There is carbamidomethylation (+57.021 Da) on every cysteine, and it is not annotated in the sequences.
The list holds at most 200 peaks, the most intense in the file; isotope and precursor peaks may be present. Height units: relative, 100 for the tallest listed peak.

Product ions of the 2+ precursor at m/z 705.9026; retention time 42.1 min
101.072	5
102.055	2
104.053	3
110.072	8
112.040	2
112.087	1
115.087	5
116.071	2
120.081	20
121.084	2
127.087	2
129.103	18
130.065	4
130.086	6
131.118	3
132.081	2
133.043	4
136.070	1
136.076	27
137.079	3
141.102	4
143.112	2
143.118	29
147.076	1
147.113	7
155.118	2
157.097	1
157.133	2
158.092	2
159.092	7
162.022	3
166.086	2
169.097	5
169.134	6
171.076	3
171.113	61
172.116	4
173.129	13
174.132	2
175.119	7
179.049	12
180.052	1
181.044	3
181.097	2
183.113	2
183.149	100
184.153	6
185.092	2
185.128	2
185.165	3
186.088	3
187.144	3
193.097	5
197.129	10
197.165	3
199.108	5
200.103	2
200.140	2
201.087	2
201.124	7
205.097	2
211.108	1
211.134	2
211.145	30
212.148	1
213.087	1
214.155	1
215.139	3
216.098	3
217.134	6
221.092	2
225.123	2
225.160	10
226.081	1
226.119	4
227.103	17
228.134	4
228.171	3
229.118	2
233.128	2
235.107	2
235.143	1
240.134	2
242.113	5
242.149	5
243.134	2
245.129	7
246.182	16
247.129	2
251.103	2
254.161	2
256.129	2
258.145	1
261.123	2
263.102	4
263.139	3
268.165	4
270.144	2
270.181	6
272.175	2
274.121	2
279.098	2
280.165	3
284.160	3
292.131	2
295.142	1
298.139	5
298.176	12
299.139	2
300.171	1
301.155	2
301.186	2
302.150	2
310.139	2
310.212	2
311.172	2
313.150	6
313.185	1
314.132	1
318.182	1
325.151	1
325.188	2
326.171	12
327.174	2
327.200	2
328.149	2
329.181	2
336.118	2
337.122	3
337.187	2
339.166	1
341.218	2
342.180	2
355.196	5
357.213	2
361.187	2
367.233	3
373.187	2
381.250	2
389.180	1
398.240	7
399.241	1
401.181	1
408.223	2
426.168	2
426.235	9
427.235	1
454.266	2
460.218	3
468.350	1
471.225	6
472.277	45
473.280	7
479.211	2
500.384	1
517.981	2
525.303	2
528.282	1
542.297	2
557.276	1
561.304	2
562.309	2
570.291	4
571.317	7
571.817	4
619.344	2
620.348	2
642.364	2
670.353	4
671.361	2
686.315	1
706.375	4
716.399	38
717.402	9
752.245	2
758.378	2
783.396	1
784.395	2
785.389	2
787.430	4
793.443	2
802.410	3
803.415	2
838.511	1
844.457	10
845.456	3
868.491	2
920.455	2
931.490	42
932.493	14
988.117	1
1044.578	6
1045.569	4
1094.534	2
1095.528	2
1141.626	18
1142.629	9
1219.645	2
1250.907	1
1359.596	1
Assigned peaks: 147.113 -> y1 +K | 246.182 -> y2 +V | 472.277 -> y4 +PE | 619.344 -> y5 +F | 716.399 -> y6 +P | 787.430 -> y7 +A | 844.457 -> y8 +G | 931.490 -> y9 +S | 1044.578 -> y10 +I | 1141.626 -> y11 +P | 571.317 -> y11++ | 171.113 -> b2 +VA | 270.181 -> b3 +V | 367.233 -> b4 +P | 129.103 -> y1-H2O | 130.086 -> y1-NH3 | 228.171 -> y2-H2O | 357.213 -> y3-H2O | 454.266 -> y4-H2O | 562.309 -> y11-H2O++ | 143.118 -> a2 | 216.098 -> internal-SGA | 226.119 -> internal-GAP | 240.134 -> internal-ISG-H2O | 258.145 -> internal-ISG | 268.165 -> internal-AVP | 280.165 -> internal-PIS-H2O | 298.176 -> internal-PIS | 310.212 -> internal-VPI | 313.150 -> internal-SGAP | 326.171 -> internal-PEV | 329.181 -> internal-ISGA | 342.180 -> internal-PFP | 355.196 -> internal-PISG | 373.187 -> internal-GAPF | 381.250 -> internal-AVPI | 426.235 -> internal-PISGA | 471.225 -> internal-PFPE | 570.291 -> internal-PFPEV | 102.055 -> immonium E | 120.081 -> immonium F | 121.084 -> immonium F 13C | 172.116 -> b2 13C | 327.174 -> internal-PEV 13C | 427.235 -> internal-PISGA 13C | 473.280 -> y4 13C | 571.817 -> y11++ 13C | 620.348 -> y5 13C | 717.402 -> y6 13C | 845.456 -> y8 13C | 932.493 -> y9 13C | 1142.629 -> y11 13C
Candidates, best first:
#1 VAVPISGAPFPEVK (prob. 0.99)
Modified residues: none
Formula: C67H107N15O18
Theoretical neutral mass: 1409.7919 Da
Error: -0.9 ppm
Cleavages seen: 11 of 13
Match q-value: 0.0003
Order taken from the database: V1-A2, P11-E12

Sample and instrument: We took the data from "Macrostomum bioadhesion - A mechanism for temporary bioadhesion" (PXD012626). The analysed material came from Macrostomum lignano. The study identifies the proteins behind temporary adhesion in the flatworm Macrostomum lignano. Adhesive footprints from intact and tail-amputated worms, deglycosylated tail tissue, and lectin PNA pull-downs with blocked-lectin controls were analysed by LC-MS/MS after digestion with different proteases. The sample: strain: DV1. Enzyme used for proteolysis: trypsin. Recorded with HCD fragmentation (instrument: Q Exactive).